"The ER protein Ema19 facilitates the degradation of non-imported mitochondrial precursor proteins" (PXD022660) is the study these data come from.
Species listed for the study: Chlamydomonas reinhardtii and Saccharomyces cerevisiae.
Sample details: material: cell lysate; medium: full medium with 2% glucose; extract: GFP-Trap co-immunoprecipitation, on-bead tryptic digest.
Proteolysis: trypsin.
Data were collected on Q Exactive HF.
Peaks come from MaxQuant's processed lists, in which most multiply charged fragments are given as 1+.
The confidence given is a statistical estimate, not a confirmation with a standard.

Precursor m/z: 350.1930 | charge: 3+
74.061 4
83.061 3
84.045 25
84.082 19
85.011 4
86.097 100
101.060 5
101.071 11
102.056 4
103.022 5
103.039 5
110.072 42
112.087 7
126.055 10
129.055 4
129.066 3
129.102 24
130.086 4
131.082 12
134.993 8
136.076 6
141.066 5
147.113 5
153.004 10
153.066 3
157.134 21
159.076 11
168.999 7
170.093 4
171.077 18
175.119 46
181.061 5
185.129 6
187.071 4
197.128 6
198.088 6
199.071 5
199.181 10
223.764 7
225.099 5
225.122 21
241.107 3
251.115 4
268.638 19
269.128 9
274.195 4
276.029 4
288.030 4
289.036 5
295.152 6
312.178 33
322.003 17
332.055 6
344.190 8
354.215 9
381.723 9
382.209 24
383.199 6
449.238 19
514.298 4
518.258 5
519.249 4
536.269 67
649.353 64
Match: QSAIISHHR
Confidence in the match: near certain
Modified residues: none | Molecular formula: C44H73N17O13 | Intensity explained: 70% | Cleavages seen: 6 of 8 | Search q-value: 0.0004 | Order not shown by the fragments: Q1-A3
Matched peaks: 84.05 -> Imm-Q-NH3, 86.10 -> Imm-L/I, 101.07 -> a(1), 110.07 -> Imm-H, 112.09 -> Imm-R-NH3, 131.08 -> internal-SA-CO, 141.07 -> internal-SA-H2O, 157.13 -> internal-AI-CO, 159.08 -> internal-SA, 175.12 -> y(1), 185.13 -> internal-AI, 198.09 -> b(2)-H2O, 199.07 -> b(2)-NH3, 225.10 -> internal-SH, 225.12 -> y(3) 2+, 268.64 -> y(4) 2+, 269.13 -> b(3)-H2O, 295.15 -> y(2)-NH3, 312.18 -> y(2), 344.19 -> precursor-H2O 3+, 381.72 -> y(6) 2+, 382.21 -> b(4)-H2O, 449.24 -> y(3), 518.26 -> y(4)-H2O, 536.27 -> y(4), 649.35 -> y(5)